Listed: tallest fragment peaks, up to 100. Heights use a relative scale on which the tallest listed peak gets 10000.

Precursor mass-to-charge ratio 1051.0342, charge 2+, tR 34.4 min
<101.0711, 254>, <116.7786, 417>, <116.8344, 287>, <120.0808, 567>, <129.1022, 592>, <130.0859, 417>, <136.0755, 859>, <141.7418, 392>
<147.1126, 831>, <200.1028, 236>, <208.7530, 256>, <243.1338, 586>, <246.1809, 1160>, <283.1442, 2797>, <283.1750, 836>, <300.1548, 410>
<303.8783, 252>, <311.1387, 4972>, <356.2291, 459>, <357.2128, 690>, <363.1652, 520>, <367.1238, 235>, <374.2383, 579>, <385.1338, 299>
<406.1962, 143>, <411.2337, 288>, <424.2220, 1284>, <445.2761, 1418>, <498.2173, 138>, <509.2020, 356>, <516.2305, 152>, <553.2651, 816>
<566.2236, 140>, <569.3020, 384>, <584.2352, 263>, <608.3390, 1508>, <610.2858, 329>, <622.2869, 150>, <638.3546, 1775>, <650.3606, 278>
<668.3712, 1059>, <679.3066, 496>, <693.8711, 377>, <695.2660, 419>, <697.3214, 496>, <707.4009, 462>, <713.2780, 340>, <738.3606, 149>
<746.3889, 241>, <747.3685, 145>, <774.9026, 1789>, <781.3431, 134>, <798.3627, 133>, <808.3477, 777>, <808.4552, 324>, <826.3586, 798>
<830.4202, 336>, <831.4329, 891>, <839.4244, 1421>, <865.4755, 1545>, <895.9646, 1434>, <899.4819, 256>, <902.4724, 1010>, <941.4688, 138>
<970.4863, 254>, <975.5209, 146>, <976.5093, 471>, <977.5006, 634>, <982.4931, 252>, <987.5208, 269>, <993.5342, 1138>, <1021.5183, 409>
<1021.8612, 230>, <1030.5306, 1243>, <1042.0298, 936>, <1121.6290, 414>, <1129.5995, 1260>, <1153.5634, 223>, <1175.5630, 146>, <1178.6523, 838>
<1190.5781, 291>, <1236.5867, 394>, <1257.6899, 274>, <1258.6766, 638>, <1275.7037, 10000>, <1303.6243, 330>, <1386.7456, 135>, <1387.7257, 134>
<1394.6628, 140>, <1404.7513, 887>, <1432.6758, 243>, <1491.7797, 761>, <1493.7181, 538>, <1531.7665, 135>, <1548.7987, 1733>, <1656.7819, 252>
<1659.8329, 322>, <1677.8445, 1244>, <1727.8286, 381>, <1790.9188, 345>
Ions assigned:
101.0711,imm Q
120.0808,imm F
129.1022,y(1)-H2O
130.0859,y(1)-NH3
136.0755,imm Y
147.1126,y(1)
200.1028,AQ internal
243.1338,IE internal
246.1809,y(2)
283.1442,a(2)
283.1750,PGK internal
300.1548,IEG internal
311.1387,b(2)
356.2291,y(3)-H2O
357.2128,y(3)-NH3
363.1652,YAQ internal
374.2383,y(3)
406.1962,YIE internal
411.2337,PGKQ internal
424.2220,b(3)
445.2761,y(4)
553.2651,b(4)
569.3020,PGKQGT internal
608.3390,y(5)
610.2858,b(5)
638.3546,y(12)²⁺
679.3066,b(6)-H2O
693.8711,y(13)-H2O²⁺
697.3214,b(6)
707.4009,y(6)
738.3606,b(14)-H2O²⁺
746.3889,y(14)²⁺
747.3685,b(14)²⁺
774.9026,y(15)²⁺
798.3627,a(7)
808.3477,b(7)-H2O
808.4552,y(7)
826.3586,b(7)
830.4202,y(16)-H2O²⁺
839.4244,y(16)²⁺
865.4755,y(8)
895.9646,y(17)²⁺
975.5209,y(9)-H2O
976.5093,y(9)-NH3
977.5006,y(18)²⁺
993.5342,y(9)
1042.0298,parent-H2O²⁺
1121.6290,y(10)
1178.6523,y(11)
1236.5867,b(11)
1257.6899,y(12)-H2O
1258.6766,y(12)-NH3
1275.7037,y(12)
1386.7456,y(13)-H2O
1387.7257,y(13)-NH3
1394.6628,b(13)
1404.7513,y(13)
1491.7797,y(14)
1493.7181,b(14)
1531.7665,y(15)-NH3
1548.7987,y(15)
1656.7819,b(15)
1659.8329,y(16)-H2O
1677.8445,y(16)
1727.8286,b(16)
1790.9188,y(17)
Top hit: FYIEGSEPGKQGTVYAQVK [secure]
Mods: none
Molecular formula: C96H145N23O30
Calculated mass: 2100.0528 Da
Precursor error: +0.5 ppm
Explained intensity: 82%
Cleavages seen: 18 of 18
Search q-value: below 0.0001
Organism: Homo sapiens

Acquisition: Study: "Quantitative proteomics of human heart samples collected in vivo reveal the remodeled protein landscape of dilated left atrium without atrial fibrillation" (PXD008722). The sample originates from Homo sapiens. Sample conditions: material: right atrium biopsy; clinical group: mitral valve regurgitation; fraction: 5. Proteolysis was carried out with trypsin. Mass spectrometer: Q Exactive. Fragmentation method: HCD.